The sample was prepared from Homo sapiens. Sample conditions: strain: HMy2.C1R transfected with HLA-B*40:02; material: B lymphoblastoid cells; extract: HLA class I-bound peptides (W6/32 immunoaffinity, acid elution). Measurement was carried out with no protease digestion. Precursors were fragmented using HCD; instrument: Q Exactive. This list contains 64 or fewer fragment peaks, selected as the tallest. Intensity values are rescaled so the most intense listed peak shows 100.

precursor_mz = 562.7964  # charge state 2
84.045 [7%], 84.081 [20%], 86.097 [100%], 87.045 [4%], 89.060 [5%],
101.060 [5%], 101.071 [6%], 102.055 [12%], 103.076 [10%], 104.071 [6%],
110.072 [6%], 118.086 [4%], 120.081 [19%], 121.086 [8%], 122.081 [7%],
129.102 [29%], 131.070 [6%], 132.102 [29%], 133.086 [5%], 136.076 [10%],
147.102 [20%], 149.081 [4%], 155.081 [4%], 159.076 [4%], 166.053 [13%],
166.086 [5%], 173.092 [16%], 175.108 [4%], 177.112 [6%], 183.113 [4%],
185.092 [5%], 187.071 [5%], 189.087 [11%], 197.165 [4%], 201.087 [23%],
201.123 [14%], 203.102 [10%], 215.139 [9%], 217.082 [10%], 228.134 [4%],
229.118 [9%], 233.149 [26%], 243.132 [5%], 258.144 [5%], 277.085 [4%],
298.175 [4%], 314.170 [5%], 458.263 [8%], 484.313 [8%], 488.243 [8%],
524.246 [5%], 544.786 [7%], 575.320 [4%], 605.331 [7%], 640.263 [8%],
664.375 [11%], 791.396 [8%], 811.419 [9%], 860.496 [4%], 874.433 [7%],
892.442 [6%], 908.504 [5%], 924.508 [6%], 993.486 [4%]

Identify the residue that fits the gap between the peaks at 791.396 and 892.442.
Spacing 101.046 -> threonine (T), residue mass 101.048.

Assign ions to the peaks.
y1 +L	132.102
y2 +T	233.149
y8	908.504
b2 +SE	217.082
b4 +KL	458.263
b5 +F	605.331
b7 +GE	791.396
b8 +T	892.442
b9 +T	993.486
y2-H2O	215.139
b8-H2O	874.433
b9-H2O(2+)	488.243
a2	189.087
imm. E-H2O	84.045
imm. K-NH3	84.081
imm. L/I	86.097
imm. E	102.055
imm. F	120.081

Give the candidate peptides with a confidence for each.
SEKLFGETTL (85%) or KTDIFGETTL (10%)

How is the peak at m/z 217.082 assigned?
m/z 217.082: b2, the first 2 residues (SE), charge 1+.

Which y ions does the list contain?
y1, y2 and y8.

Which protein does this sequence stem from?
Kinetochore-associated protein 1 (KNTC1, P50748), residues 1296 to 1305.